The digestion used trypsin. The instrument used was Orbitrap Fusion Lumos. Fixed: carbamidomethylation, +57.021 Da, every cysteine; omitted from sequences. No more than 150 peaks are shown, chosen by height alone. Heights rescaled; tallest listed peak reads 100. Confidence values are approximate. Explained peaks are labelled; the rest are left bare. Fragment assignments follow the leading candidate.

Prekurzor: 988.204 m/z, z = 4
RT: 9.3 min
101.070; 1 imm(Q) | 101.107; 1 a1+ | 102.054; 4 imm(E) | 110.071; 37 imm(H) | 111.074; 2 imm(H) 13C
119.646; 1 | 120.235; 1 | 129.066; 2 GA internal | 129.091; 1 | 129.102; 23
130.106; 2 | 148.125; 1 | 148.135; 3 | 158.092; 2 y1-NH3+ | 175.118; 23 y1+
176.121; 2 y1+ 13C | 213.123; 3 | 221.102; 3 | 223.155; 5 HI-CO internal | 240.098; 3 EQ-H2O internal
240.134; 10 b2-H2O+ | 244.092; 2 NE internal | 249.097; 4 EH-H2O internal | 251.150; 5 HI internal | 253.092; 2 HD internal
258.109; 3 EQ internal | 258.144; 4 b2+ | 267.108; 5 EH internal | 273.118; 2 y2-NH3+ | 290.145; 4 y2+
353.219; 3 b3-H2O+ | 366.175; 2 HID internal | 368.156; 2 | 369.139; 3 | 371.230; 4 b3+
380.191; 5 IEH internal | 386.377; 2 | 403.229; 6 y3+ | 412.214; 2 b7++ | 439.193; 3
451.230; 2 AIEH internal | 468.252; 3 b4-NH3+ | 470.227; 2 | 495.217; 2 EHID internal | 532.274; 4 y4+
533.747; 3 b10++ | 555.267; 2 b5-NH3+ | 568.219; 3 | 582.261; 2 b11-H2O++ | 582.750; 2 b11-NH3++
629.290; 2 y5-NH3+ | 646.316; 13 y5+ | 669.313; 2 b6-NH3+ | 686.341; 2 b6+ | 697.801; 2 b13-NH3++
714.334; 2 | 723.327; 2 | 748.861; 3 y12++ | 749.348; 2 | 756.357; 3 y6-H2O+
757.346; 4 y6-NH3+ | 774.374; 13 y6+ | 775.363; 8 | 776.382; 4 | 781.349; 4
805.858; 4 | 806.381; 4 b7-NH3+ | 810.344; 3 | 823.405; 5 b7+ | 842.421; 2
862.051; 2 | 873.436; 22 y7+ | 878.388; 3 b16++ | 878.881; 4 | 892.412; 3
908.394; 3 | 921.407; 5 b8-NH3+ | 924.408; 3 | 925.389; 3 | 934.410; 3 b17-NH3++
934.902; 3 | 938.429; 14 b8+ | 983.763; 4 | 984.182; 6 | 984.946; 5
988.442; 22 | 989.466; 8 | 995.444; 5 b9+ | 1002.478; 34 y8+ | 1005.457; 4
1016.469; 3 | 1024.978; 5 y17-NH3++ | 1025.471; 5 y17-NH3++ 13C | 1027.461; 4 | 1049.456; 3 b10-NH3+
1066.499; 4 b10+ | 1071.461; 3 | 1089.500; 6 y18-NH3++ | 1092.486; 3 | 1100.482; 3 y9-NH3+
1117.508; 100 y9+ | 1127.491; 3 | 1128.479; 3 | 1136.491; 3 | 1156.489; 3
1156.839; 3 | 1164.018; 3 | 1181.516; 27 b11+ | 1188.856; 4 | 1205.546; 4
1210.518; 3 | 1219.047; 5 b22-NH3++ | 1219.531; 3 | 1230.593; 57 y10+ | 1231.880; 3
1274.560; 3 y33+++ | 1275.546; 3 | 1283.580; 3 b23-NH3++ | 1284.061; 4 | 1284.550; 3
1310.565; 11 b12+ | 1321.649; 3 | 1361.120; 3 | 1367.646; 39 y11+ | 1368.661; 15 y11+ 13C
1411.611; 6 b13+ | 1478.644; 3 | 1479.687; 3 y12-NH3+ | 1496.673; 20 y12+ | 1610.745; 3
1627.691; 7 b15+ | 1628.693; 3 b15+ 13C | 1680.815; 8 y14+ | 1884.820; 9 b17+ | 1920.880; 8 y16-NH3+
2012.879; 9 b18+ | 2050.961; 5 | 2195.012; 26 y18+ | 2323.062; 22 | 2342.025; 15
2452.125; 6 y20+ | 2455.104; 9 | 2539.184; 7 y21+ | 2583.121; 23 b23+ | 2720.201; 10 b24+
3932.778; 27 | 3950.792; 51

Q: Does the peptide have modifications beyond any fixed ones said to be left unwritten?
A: No, none to report.

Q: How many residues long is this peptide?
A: The peptide is 34 residues long.

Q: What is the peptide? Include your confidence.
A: KELNSNHDGADETSEKEQQEAIEHIDEVQNEIDR, 0.99